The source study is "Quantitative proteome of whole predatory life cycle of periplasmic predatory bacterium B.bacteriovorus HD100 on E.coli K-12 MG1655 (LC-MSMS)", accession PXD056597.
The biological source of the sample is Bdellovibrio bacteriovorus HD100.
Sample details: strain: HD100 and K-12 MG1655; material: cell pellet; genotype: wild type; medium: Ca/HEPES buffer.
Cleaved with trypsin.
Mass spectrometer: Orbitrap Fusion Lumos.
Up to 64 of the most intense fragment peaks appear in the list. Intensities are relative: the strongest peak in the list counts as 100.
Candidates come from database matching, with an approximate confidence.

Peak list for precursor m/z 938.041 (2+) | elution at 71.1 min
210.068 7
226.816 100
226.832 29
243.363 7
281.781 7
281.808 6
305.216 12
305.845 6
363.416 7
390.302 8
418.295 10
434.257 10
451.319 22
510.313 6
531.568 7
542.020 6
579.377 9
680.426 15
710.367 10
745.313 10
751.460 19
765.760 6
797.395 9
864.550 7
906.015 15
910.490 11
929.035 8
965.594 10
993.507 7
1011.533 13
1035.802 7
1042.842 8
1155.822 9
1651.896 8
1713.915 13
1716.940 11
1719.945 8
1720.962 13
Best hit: (+304.21)-EFESITIATQK(+304.21), probability 99%
Intensity explained: 32%
Cleavages seen: 9 of 10
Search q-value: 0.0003
Protein: DUF366 domain-containing protein (Bd2230, Q6MKZ6)
Measured neutral mass: 1874.067 Da
Identified fragments: 451.319 -> y1; 579.377 -> y2; 680.426 -> y3; 751.460 -> y4; 864.550 -> y5; 965.594 -> y6; 434.257 -> b1; 710.367 -> b3; 797.395 -> b4; 910.490 -> b5; 1011.533 -> b6; 929.035 -> parent-H2O 2+; 305.216 -> intact tag